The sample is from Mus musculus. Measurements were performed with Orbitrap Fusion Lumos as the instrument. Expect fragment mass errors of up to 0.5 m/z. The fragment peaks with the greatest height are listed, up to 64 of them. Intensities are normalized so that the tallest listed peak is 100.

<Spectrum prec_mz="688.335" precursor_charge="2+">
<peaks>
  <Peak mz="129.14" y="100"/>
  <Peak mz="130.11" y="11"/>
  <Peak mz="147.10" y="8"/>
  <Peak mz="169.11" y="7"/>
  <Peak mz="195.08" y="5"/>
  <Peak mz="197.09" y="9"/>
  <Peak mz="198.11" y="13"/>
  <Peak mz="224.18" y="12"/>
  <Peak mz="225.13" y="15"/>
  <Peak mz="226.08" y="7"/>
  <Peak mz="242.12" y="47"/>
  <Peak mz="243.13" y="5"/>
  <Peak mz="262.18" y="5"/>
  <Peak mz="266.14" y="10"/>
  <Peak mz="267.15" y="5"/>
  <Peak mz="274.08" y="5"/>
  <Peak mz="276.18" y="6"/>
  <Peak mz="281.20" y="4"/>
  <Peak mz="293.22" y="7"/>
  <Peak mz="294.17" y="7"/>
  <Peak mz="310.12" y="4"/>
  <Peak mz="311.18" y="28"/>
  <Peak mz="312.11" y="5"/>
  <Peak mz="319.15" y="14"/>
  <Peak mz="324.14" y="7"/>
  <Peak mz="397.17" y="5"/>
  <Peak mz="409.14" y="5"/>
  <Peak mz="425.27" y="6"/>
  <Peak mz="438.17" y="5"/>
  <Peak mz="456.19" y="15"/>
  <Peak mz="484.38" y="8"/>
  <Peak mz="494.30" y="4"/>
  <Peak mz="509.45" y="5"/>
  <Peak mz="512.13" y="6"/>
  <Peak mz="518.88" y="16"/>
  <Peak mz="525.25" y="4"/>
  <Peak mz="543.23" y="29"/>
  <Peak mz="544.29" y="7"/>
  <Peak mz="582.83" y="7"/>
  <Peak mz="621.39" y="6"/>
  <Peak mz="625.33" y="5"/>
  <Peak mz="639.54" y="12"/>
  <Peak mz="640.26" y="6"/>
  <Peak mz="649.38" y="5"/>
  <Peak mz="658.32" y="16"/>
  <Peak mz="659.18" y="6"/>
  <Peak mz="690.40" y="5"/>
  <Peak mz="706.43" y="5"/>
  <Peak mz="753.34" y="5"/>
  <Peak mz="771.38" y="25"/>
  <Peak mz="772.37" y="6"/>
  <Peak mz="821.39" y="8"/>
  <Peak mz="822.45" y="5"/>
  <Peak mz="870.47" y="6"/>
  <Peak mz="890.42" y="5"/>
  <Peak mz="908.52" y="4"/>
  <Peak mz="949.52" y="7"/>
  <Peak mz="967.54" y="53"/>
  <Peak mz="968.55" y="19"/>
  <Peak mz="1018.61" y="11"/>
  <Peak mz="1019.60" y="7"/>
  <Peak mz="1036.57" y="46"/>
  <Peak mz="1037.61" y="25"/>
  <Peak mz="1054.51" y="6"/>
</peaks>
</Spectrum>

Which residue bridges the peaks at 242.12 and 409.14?
The match is serine (S) with phosphorylation: gap 167.02, residue mass 167.00.

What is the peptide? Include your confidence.
LKS(ph)PVLDSHGDK - near certain, 99%

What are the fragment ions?
mz,ion
129.14,y(1)-H2O
147.10,y(1)
224.18,b(2)-H2O
225.13,b(2)-NH3
242.12,b(2)
262.18,y(2)
311.18,b(3)-H3PO4
319.15,y(3)
409.14,b(3)
438.17,y(4)-H2O
456.19,y(4)
484.38,y(9)++
518.88,y(10)-H3PO4++
525.25,y(5)-H2O
543.23,y(5)
544.29,y(5) M+1
582.83,y(11)-H3PO4++
639.54,prec-H3PO4++
640.26,y(6)-H2O
658.32,y(6)
659.18,y(6) M+1
690.40,a(6)
753.34,y(7)-H2O
771.38,y(7)
772.37,y(7) M+1
822.45,b(8)-H3PO4
870.47,y(8)
949.52,y(9)-H2O
967.54,y(9)
968.55,y(9) M+1
1036.57,y(10)-H3PO4
1037.61,y(10)-H3PO4 M+1

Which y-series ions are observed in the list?
y1, y2, y3, y4, y5, y6, y7, y8 and y9.

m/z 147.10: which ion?
m/z 147.10 is y(1): the last residue (K), charge 1+.